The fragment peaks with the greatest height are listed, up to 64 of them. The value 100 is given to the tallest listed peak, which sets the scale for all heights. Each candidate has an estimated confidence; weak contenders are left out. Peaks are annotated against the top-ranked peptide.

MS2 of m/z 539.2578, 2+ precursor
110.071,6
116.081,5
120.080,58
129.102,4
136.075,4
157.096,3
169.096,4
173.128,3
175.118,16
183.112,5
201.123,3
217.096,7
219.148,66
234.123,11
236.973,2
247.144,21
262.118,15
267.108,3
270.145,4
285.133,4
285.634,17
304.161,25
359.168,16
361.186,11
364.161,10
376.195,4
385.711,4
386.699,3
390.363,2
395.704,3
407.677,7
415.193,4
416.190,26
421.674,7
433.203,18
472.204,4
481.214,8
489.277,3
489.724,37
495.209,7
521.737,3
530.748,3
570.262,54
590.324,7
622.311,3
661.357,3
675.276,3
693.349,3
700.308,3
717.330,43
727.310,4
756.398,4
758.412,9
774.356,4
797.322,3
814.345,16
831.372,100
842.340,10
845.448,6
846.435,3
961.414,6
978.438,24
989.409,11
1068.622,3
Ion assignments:
175.118,y1+
304.161,y2+
433.203,y3+
570.262,y4+
285.634,y4++
717.330,y5+
359.168,y5++
831.372,y6+
416.190,y6++
978.438,y7+
489.724,y7++
247.144,b2+
361.186,b3+
774.356,b6+
415.193,y3-H2O+
700.308,y5-NH3+
814.345,y6-NH3+
407.677,y6-NH3++
961.414,y7-NH3+
481.214,y7-NH3++
219.148,a2+
530.748,precursor-NH3++
234.123,internal-FN-CO
262.118,internal-FN
267.108,internal-HE
285.133,internal-FH
110.071,imm. H
120.080,imm. F
Top candidate: VFNFHEER, probability 0.99
Monoisotopic mass: 1076.5039 Da
Matched intensity: 79%
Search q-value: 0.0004
Species: Flavobacterium johnsoniae
Peptide ends: one end was not made by the enzyme
Order taken from the database: none

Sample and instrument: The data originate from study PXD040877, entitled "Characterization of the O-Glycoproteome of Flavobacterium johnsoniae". Biological source: Flavobacterium johnsoniae UW101. Sample details: strain: UW101; extract: SDS-PAGE gel bands, trypsin digest. Proteolysis: trypsin. The data come from Orbitrap Fusion Lumos.